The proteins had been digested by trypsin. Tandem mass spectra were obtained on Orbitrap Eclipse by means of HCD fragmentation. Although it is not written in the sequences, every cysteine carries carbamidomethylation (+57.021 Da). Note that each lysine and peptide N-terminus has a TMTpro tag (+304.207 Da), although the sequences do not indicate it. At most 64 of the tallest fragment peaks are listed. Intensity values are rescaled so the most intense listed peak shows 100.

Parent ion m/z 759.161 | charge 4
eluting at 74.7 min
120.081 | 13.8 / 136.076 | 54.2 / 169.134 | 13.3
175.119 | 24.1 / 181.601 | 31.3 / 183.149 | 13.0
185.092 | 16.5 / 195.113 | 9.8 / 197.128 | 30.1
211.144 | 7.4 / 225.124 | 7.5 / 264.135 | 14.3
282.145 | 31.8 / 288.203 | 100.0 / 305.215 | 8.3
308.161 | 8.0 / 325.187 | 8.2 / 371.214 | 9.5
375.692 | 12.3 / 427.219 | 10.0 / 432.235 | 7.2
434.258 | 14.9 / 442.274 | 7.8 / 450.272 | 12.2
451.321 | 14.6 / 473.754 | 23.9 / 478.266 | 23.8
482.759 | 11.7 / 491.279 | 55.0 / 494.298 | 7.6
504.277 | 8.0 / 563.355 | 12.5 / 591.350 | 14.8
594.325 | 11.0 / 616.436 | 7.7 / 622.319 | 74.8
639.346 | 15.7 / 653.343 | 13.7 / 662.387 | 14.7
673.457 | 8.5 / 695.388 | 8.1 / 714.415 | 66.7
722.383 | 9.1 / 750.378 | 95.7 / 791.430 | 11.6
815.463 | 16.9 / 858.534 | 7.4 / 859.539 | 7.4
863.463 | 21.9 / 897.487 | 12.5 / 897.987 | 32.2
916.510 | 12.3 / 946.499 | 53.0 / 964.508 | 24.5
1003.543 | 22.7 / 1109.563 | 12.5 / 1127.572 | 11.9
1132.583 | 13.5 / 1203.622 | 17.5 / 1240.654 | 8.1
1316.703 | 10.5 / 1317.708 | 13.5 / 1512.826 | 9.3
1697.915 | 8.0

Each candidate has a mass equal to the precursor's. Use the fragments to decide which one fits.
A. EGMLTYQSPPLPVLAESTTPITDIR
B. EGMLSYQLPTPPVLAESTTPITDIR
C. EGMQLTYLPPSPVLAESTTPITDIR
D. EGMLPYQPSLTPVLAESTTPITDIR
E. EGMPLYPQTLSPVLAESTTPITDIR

EGMQLTYLPPSPVLAESTTPITDIR, choice C. Per candidate, the matched b and y ions number 15 for A, 14 for B, 20 for C, 14 for D and 14 for E.

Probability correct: 99%
Annotation: 136.08 Imm-Y, 169.13 int PV-CO, 175.12 y1, 183.15 int LP-CO, 185.09 int PS, 195.11 int PP, 197.13 int PV, 211.14 int LP, 264.14 int PPS-H2O, 282.15 int PPS, 288.20 y2, 305.22 whole tag, 427.22 int PITD, 434.26 b1, 478.27 int PPSPV, 491.28 b2, 494.30 int PSPVL, 504.28 y4, 591.35 int PPSPVL, 594.33 a3, 622.32 b3, 714.42 y6, 722.38 a4, 750.38 b4, 791.43 y15-H2O(2+), 815.46 y7, 863.46 b5, 897.49 y17(2+), 916.51 y8, 946.50 b6-H2O, 964.51 b6, 1003.54 y9, 1109.56 b7-H2O, 1127.57 b7, 1132.58 y10, 1203.62 y11, 1240.65 b8, 1316.70 y12, 1317.71 y12 iso1, 1512.83 y14